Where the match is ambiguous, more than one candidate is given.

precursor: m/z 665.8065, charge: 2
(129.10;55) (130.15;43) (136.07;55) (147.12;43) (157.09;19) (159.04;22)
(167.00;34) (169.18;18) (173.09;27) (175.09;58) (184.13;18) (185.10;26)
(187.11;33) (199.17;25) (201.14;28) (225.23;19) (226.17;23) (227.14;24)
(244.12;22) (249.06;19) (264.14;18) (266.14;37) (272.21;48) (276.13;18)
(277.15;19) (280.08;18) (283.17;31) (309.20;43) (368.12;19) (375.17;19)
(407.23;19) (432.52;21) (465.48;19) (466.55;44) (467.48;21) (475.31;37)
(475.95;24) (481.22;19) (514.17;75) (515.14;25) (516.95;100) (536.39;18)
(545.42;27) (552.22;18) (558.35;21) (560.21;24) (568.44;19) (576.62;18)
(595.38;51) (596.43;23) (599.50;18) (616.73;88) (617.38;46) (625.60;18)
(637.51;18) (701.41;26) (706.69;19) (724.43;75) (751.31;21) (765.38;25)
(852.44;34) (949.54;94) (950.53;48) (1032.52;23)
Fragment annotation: [(175.09, "y1 +R"), (375.17, "y3 +IS"), (595.38, "y5 +GY"), (724.43, "y6 +E"), (852.44, "y7 +Q"), (949.54, "y8 +P"), (475.31, "y8^2"), (201.14, "b2 +VT"), (157.09, "y1-H2O"), (1032.52, "y9-H3PO4"), (516.95, "y9-H3PO4^2"), (173.09, "a2"), (765.38, "a7"), (616.73, "p-H3PO4^2"), (136.07, "Imm-Y"), (596.43, "y5+i"), (950.53, "y8+i")]
Peptide: VTT[Phospho]PQEGYISR
Confidence: 0.98
Mods: phosphorylation on T3
Intensity explained: 39%
Cleavages seen: 7 of 10
Observed mass: 1329.598 Da

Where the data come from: The biological source of the sample is Mus musculus. The peptides were measured on Orbitrap Fusion Lumos. Low-resolution MS/MS; allow 0.5 m/z on fragment masses.